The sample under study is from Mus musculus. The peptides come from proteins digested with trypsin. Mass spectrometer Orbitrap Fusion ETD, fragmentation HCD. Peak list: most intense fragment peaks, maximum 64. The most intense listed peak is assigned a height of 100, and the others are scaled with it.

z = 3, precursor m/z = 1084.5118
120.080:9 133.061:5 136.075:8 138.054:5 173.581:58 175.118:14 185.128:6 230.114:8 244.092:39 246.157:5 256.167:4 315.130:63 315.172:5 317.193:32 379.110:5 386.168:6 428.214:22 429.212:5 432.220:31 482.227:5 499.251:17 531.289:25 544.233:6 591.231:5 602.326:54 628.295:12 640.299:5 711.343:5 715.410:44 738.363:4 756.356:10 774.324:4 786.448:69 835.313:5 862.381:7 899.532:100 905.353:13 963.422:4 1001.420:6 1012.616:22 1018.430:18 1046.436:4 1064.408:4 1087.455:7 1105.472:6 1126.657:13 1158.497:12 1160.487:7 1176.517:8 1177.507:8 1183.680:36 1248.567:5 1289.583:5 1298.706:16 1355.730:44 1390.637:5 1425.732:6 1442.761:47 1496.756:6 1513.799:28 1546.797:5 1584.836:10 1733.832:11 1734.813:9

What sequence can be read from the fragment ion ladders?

Since the precursor at m/z 1084.5118 has charge 3+, its neutral mass is 3250.514 Da.

We read the y series from the C-terminus, starting from water plus a proton (19.018):
y1 175.118: +156.100 = R
y2 246.157: +71.039 = A
y3 317.193: +71.036 = A
y4 432.220: +115.027 = D
y5 531.289: +99.069 = V
y6 602.326: +71.037 = A
y7 715.410: +113.084 = L/I
y8 786.448: +71.038 = A
y9 899.532: +113.084 = L/I
y10 1012.616: +113.084 = L/I
y11 1126.657: +114.041 = N
y12 1183.680: +57.023 = G
y13 1298.706: +115.026 = D
y14 1355.730: +57.024 = G
y15 1442.761: +87.031 = S
y16 1513.799: +71.038 = A
y17 1584.836: +71.037 = A
y18 1733.832: +148.996 = C(+45.99)
Intact peptide (MH+) less the final y ion: 1517.69 = a gap that this step does not resolve

b ions: N-terminus first, starting mass one proton (1.007):
b2 244.092: +243.085 = a gap consistent with D + Q, or E + N, or G + W
b3 315.130: +71.038 = A
b4 428.214: +113.084 = L/I
b5 499.251: +71.037 = A
b6 628.295: +129.044 = E
b7 756.356: +128.061 = Q
b8 905.353: +148.997 = C(+45.99)
b9 1018.430: +113.077 = L/I
b10 1105.472: +87.042 = S
b12 1289.583: +184.111 = a gap consistent with A + L/I
b13 1390.637: +101.054 = T

Given the precursor mass, the b ion at 1390.637 and the y ion at 1733.832 break bonds that are 128.06 apart: Q

Together the steps give [243.085 Da]ALAEQC(+45.99)LS[184.111 Da]TQC(+45.99)AASGDGNLLALAVDAAR, with each open stretch written as its mass. Each L may be isoleucine.

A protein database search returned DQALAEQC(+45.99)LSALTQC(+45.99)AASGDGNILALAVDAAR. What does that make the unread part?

- DQ: calculated 243.086, observed 243.085
- AL: calculated 184.121, observed 184.111
Its calculated mass is 3250.509 Da, and the precursor gives 3250.514.

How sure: very strong
Identified fragments: 175.118 = y1 +R | 246.157 = y2 +A | 317.193 = y3 +A | 432.220 = y4 +D | 531.289 = y5 +V | 602.326 = y6 +A | 715.410 = y7 +L | 786.448 = y8 +A | 899.532 = y9 +L | 1012.616 = y10 +I | 1126.657 = y11 +N | 1183.680 = y12 +G | 1298.706 = y13 +D | 1355.730 = y14 +G | 1442.761 = y15 +S | 1513.799 = y16 +A | 1584.836 = y17 +A | 1733.832 = y18 +C(+45.99) | 244.092 = b2 +DQ | 315.130 = b3 +A | 428.214 = b4 +L | 499.251 = b5 +A | 628.295 = b6 +E | 756.356 = b7 +Q | 905.353 = b8 +C(+45.99) | 1018.430 = b9 +L | 1105.472 = b10 +S | 1289.583 = b12 +AL | 1390.637 = b13 +T | 1425.732 = y15-NH3 | 482.227 = b5-NH3 | 1087.455 = b10-H2O | 1158.497 = b11-H2O | 185.128 = int AL | 230.114 = int TQ | 256.167 = int ALA | 379.110 = int TQC(+45.99)